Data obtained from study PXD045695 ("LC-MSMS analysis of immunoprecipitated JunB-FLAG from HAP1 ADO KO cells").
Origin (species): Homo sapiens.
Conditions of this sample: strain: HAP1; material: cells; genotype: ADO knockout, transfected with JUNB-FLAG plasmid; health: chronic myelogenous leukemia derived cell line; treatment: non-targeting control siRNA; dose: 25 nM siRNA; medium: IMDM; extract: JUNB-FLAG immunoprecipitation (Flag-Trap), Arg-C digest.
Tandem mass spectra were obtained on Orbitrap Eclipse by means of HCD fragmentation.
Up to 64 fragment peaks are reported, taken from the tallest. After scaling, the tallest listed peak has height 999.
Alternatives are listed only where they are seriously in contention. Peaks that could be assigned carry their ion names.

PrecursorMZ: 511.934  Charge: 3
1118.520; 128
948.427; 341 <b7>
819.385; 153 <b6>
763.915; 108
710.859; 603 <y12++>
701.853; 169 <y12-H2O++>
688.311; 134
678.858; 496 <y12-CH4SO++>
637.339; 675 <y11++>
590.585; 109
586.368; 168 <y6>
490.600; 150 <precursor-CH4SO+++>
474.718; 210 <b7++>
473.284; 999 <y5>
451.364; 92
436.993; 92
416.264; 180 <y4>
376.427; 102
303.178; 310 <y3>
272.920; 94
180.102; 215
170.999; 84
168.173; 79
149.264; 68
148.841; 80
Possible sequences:
#1 IM(ox)C(cam)RLEELGLAGR - 99%
Modifications: oxidation on M2 and carbamidomethylation on C3
Molecular formula: C63H112N20O20S2
Monoisotopic mass: 1532.7803 Da
Explained intensity: 76%
Source protein: Protein deacetylase HDAC6 (HDAC6, Q9UBN7)
Taxon: Homo sapiens
Residues whose order the peaks leave open: C3-E6, A11-R13